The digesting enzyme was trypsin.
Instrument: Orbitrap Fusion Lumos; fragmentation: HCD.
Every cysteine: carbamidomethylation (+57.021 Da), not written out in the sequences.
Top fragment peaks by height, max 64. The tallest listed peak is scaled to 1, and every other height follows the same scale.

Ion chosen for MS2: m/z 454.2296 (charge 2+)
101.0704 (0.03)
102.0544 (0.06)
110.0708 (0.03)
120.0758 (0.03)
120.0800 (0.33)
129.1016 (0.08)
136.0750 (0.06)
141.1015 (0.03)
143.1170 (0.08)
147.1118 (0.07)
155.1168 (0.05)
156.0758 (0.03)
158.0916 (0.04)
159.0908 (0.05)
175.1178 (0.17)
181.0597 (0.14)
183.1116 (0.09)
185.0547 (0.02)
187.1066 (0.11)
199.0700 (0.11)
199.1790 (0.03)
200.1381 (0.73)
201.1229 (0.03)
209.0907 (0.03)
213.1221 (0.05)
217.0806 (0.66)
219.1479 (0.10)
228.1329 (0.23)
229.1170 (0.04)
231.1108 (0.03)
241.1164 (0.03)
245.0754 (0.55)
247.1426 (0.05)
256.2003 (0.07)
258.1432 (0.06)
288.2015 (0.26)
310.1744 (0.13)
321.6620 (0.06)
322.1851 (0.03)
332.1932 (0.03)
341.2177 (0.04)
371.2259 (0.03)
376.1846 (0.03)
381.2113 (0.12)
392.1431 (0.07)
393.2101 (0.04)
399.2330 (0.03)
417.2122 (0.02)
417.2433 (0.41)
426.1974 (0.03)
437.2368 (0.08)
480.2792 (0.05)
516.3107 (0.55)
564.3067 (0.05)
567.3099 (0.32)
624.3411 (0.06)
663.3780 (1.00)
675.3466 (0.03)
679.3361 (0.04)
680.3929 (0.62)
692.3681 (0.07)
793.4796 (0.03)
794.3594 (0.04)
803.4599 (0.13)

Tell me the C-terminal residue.
That is arginine (R).

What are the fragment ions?
663.38 y5, 217.08 a2, 245.08 b2, 516.31 y4, 417.24 y3, 120.08 imm(F), 288.20 y2, 175.12 y1, 219.15 internal-FV-CO, 392.14 b3, 102.05 imm(E), 247.14 internal-FV, 229.12 internal-VE, 158.09 y1-NH3, 399.23 y3-H2O, 201.12 internal-VE-CO, 332.19 y5++, 376.18 internal-EFV

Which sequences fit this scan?
DEFVELR, probability 0.95

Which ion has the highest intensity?
mz=663.3780; ion=y5; description=the last 5 residues (FVELR), charge 1+

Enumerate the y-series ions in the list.
y1, y2, y3, y4 and y5.

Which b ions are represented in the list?
b2 and b3.